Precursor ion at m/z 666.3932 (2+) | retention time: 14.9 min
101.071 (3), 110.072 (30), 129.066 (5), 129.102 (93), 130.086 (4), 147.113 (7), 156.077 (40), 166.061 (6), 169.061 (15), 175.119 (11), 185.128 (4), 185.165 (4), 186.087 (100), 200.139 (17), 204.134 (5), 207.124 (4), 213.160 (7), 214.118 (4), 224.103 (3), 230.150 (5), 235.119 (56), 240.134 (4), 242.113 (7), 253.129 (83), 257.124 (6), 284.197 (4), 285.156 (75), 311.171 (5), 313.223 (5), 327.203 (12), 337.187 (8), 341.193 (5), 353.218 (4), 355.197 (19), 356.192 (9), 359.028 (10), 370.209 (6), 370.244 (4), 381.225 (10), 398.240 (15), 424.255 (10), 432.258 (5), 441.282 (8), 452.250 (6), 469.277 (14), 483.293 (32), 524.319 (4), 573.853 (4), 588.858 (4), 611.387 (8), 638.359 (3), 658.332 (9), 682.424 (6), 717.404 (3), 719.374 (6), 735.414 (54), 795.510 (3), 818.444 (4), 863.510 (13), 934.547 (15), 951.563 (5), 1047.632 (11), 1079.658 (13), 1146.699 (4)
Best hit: GQVLAKPGSIKPH
Assignment confidence: secure, 99%
Mods: none
Chemical formula: C60H102N18O16
Calculated mass: 1330.7721 Da
Error: -0.2 ppm
Explained intensity: 74%
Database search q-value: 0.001
Protein match: Elongation factor Tu (tuf, A3DJ00)
Protein positions: 296-308
Organism: Acetivibrio thermocellus
Stretches of unproven order: G1-Q2, G8-I10
Fragment annotation:
- Q immonium, 101.071
- H immonium, 110.072
- y1, 156.077
- b2-17, 169.061
- internal LA, 185.128
- internal VL-28, 185.165
- b2, 186.087
- internal AK, 200.139
- internal VL, 213.160
- internal PGS-18, 224.103
- y2-18, 235.119
- internal PGS, 242.113
- y2, 253.129
- internal VLA, 284.197
- b3, 285.156
- y6-17^2, 311.171
- internal LAK, 313.223
- internal PGSI, 355.197
- internal KPGS, 370.209
- a4, 370.244
- y3, 381.225
- b4, 398.240
- y8^2, 432.258
- a5, 441.282
- b5-17, 452.250
- b5, 469.277
- internal PGSIK, 483.293
- y10^2, 524.319
- y11^2, 573.853
- b12^2, 588.858
- y6, 638.359
- y7-18, 717.404
- y7, 735.414
- y8, 863.510
- y9, 934.547
- b10, 951.563
- y10, 1047.632
- b11, 1079.658
- y11, 1146.699

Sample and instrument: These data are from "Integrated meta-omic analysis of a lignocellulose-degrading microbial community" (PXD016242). Experimental condition: organism: SEM1b microbial consortium (Ruminiclostridium thermocellum, Coprothermobacter proteolyticus, Methanothermobacter thermautotrophicus and others); material: cells from culture; medium: spruce cellulose medium; time: 23 h. Proteolysis was carried out with trypsin. Instrument used: Q Exactive. Fragmentation used: HCD.